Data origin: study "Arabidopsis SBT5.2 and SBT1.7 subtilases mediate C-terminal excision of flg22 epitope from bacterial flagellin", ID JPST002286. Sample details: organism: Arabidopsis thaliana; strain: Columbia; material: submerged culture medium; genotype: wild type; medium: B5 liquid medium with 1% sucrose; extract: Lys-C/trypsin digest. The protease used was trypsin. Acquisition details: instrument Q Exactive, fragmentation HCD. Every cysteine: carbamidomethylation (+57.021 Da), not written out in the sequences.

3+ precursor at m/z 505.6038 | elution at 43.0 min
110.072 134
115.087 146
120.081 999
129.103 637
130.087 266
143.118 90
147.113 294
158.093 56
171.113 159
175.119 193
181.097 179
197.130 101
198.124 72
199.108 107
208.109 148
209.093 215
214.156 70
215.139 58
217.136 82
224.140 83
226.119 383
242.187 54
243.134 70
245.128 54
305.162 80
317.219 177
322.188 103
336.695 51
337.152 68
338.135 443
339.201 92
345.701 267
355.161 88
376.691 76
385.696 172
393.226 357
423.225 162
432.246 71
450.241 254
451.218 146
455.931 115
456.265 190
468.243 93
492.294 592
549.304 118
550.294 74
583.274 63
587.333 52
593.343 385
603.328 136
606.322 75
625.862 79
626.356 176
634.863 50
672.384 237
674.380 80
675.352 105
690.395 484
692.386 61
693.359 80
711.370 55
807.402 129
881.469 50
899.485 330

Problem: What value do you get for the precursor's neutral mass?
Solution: Multiplying (m/z − 1.00728) by 3 gives a neutral mass of 1513.790 Da.

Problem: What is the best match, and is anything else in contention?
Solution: QPELVGSNPTVAFR (almost certain)

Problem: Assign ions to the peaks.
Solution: 120.081 is imm(F) | 492.294 is y4 | 690.395 is y6 | 338.135 is b3-NH3 | 593.343 is y5 | 226.119 is b2 | 393.226 is y3 | 345.701 is y6^2+ | 450.241 is b4-H2O | 672.384 is y6-H2O | 209.093 is b2-NH3 | 175.119 is y1 | 181.097 is internal PT-H2O | 171.113 is internal VA | 208.109 is b2-H2O | 451.218 is b4-NH3 | 807.402 is b8-H2O | 549.304 is b5-H2O | 199.108 is internal PT | 322.188 is y2 | 468.243 is b4 | 143.118 is internal VA-CO | 355.161 is b3 | 693.359 is b7-H2O | 305.162 is y2-NH3 | 606.322 is b6-H2O | 550.294 is b5-NH3 | 198.124 is a2 | 243.134 is internal EL | 337.152 is b3-H2O | 215.139 is internal EL-CO | 158.093 is y1-NH3 | 711.370 is b7 | 336.695 is y6-H2O^2+